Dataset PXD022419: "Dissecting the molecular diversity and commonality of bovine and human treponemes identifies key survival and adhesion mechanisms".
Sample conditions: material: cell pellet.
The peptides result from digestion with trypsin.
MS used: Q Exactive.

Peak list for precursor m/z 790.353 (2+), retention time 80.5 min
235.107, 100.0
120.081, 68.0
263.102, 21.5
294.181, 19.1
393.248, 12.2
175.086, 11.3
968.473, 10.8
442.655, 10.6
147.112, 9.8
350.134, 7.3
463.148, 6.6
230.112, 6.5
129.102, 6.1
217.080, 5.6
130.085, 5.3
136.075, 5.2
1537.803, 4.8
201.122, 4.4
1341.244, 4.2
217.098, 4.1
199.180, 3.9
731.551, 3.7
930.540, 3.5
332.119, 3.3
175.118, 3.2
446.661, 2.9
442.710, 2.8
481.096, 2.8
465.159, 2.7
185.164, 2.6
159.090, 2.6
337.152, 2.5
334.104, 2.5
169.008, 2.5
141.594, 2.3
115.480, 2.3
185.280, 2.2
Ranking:
- DFSDFSEMDIVFK, firm, 99%
Modified residues: none; Elemental formula: C72H102N14O24S; Cleavages seen: 7 of 12; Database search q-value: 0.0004; From protein: Ig-like domain-containing protein (HMPREF9195_00510, A0AA87TFS6)
Annotated peaks:
120.081  imm F
129.102  y1-H2O
130.085  y1-NH3
147.112  y1
217.080  int SE
235.107  a2
263.102  b2
294.181  y2
332.119  b3-H2O
350.134  b3
393.248  y3
463.148  int SEMD
465.159  b4
968.473  y8